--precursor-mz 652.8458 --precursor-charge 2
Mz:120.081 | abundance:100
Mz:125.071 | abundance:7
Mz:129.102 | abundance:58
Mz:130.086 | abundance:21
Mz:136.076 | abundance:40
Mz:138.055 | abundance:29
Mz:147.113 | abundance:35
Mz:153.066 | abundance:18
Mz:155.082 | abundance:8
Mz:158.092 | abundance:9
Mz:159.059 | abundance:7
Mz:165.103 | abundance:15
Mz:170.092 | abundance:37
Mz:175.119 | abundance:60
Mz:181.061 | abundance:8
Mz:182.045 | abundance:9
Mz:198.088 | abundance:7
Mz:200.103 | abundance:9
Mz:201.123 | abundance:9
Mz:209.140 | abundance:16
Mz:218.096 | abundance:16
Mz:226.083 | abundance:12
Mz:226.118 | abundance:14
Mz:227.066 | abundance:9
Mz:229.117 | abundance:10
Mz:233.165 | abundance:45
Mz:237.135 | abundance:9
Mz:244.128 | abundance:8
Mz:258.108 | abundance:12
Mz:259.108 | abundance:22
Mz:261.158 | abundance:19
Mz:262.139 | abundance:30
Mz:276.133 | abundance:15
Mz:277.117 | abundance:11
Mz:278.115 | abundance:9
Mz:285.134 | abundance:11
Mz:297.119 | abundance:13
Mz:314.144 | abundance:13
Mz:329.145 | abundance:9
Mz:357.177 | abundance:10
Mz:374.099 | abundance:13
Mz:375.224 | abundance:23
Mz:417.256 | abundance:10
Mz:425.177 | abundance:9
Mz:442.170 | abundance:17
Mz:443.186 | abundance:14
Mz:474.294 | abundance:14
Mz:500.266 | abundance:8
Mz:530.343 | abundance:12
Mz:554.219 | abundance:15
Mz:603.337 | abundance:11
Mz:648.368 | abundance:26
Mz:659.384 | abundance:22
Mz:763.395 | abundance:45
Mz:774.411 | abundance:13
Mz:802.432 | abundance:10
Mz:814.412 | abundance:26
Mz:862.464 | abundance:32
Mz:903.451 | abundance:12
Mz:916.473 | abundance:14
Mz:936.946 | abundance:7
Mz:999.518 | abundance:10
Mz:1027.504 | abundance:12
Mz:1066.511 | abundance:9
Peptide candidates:
- IFQNAQEVIDK (prob. 0.99)
PTMs: none | Precursor mass error: -0.1 ppm | Explained intensity: 38% | Bond coverage: 8 of 10 | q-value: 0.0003 | Precursor neutral mass: 1303.677 Da
Peak identities: 120.08 is imm F; 129.10 is y1-H2O+; 130.09 is y1-NH3+; 147.11 is y1+; 233.17 is a2+; 244.13 is y2-H2O+; 261.16 is b2+; 262.14 is y2+; 314.14 is internal QNA; 329.15 is internal AQE; 357.18 is internal QEV; 375.22 is y3+; 443.19 is internal NAQE; 474.29 is y4+; 603.34 is y5+; 802.43 is y7+; 916.47 is y8+; 1027.50 is y9-NH3+

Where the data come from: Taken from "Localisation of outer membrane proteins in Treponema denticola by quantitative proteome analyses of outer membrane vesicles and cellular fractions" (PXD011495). The sample was taken from Treponema denticola ATCC 35405. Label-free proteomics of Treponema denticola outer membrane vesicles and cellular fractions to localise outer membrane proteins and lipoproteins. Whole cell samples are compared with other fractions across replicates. The sample: strain: ATCC 35405. The proteins had been digested by trypsin. Which instrument? Q Exactive.